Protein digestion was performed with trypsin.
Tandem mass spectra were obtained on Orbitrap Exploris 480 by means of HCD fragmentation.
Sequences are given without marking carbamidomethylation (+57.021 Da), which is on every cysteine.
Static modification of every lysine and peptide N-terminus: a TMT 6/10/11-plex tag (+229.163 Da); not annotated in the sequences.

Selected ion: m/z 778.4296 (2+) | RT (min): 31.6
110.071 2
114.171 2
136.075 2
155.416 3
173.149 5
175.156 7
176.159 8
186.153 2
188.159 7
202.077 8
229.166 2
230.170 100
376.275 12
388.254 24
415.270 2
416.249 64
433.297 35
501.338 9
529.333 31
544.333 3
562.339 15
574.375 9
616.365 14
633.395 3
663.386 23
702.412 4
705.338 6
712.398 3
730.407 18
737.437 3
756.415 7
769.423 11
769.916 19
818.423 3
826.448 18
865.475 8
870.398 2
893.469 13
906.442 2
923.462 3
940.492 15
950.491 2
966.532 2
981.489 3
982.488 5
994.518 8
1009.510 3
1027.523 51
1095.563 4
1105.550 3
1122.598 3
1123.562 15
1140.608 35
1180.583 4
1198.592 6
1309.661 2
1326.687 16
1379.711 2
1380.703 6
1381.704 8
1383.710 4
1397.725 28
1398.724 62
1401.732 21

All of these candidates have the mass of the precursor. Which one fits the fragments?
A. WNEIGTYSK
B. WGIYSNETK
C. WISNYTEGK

Chosen: C (WISNYTEGK). Ion types: b and y; matched: 4 for A, 5 for B and 16 for C.

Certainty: confident, 99%
Fragment annotation: Imm-Y 136.075, cleaved tag 230.170, y1+ 376.275, a1+ 388.254, b1+ 416.249, y2+ 433.297, a2+ 501.338, b2+ 529.333, y3-H2O+ 544.333, y3+ 562.339, b3+ 616.365, y4+ 663.386, a4+ 702.412, b4-H2O+ 712.398, b4+ 730.407, parent-H2O++ 769.423, parent-NH3++ 769.916, y5+ 826.448, a5+ 865.475, b5+ 893.469, y6-NH3+ 923.462, y6+ 940.492, b6+ 994.518, y7-H2O+ 1009.510, y7+ 1027.523, a7+ 1095.563, b7-H2O+ 1105.550, y8-H2O+ 1122.598, b7+ 1123.562, y8+ 1140.608, b8+ 1180.583